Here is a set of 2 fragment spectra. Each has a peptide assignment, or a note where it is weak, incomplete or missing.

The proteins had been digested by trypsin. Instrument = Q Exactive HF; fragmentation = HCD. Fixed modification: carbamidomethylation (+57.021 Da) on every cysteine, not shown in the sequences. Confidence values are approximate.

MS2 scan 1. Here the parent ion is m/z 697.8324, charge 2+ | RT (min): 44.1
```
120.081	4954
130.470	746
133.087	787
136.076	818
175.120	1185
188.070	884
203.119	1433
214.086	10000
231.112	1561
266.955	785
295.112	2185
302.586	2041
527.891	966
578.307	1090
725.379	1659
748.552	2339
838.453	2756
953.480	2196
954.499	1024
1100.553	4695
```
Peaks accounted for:
m/z 175.12: y1
m/z 578.31: y4
m/z 725.38: y5
m/z 838.45: y6
m/z 953.48: y7
m/z 1100.55: y8
m/z 295.11: b2
m/z 231.11: b2-64
m/z 120.08: immonium F
Assignment: FM(+15.99)FDLFQQFR
Estimated confidence: firm, 99%
Other possibilities: none
Precursor mass error: +1.0 ppm; Explained intensity: 51%; Bonds covered: 6 of 9; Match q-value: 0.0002

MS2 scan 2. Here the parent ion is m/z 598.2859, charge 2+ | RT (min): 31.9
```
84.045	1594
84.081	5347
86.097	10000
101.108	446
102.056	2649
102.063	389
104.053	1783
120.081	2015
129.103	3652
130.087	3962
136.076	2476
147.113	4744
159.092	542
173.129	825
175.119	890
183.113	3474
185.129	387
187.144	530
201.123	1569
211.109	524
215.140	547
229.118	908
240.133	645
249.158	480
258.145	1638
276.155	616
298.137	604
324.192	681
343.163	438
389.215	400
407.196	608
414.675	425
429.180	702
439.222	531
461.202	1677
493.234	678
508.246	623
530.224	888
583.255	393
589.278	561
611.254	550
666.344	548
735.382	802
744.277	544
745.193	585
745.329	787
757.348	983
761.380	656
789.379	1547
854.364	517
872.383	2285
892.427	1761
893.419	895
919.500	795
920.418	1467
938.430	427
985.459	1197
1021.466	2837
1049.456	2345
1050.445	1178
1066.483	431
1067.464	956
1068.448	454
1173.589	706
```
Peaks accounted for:
m/z 147.11: y1
m/z 276.16: y2
m/z 407.20: y3
m/z 938.43: y8
m/z 1067.46: y9
m/z 258.15: b2
m/z 789.38: b7
m/z 920.42: b8
m/z 1049.46: b9
m/z 129.10: y1-18
m/z 130.09: y1-17
m/z 461.20: y8-17^2+
m/z 1050.45: y9-17
m/z 240.13: b2-18
m/z 985.46: b9-64
m/z 101.11: a1
m/z 761.38: a7
m/z 892.43: a8
m/z 1021.47: a9
m/z 589.28: prec-18^2+
m/z 84.05: immonium E-18
m/z 84.08: immonium K-17
m/z 86.10: immonium L/I
m/z 102.06: immonium E
m/z 104.05: immonium M
Assignment: KESM(+15.99)PSLMEK
Estimated confidence: tentative, 45%
Other possibilities: something else [tentative, 55%]